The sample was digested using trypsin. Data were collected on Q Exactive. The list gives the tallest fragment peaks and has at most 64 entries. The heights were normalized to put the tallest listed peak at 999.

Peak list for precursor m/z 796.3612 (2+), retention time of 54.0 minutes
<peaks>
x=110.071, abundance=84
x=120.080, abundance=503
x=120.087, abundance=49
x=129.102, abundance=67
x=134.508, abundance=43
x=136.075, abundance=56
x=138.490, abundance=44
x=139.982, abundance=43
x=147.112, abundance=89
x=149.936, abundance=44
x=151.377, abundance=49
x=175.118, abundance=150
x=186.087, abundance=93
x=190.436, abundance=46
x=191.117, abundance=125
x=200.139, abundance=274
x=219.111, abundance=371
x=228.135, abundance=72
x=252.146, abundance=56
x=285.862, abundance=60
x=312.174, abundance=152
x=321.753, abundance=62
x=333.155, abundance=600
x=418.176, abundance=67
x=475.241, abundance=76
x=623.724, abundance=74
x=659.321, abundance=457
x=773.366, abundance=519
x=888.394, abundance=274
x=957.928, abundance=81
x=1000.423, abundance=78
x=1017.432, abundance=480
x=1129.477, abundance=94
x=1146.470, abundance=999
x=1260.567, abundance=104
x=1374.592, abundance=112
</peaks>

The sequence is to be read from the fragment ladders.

From precursor m/z 796.3612 and charge 2+, the neutral mass comes to 1590.708 Da.

Here is the y series, read from the C-terminus and starting from water plus a proton (19.018):
y1 175.118: +156.100 = R
y2 312.174: +137.056 = H
y3 475.241: +163.067 = Y
y5 659.321: +184.080 = perhaps P + S (order unknown)
y6 773.366: +114.045 = N
y7 888.394: +115.028 = D
y8 1017.432: +129.038 = E
y9 1146.470: +129.038 = E
Whole peptide (MH+) minus the last y ion: 445.25 = residues not identified by this step

b series from the N-terminal end, starting value H+ (1.007):
b2 219.111: +218.104 = perhaps A + F (order unknown)
b3 333.155: +114.044 = N

Given the precursor mass, the b ion at 333.155 and the y ion at 1146.470 break bonds that are 113.10 apart: L/I

Reading, N- to C-terminus: (218.104 Da)NLEEDN(184.080 Da)YHR (unresolved stretches are given as masses). Any L could be I.

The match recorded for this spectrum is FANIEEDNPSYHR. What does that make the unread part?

The gap of 218.104 is FA, calculated 218.106.
The gap of 184.080 is PS, calculated 184.085.
Peptide mass: 1590.706 Da (calculated).

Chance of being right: 99%
Assigned peaks:
* 110.071 = immonium H
* 120.080 = immonium F
* 136.075 = immonium Y
* 175.118 = y1
* 186.087 = int(AN)
* 191.117 = a2
* 200.139 = int(NI-CO)
* 219.111 = b2
* 228.135 = int(NI)
* 312.174 = y2
* 333.155 = b3
* 475.241 = y3
* 659.321 = y5
* 773.366 = y6
* 888.394 = y7
* 1000.423 = y8-NH3
* 1017.432 = y8
* 1146.470 = y9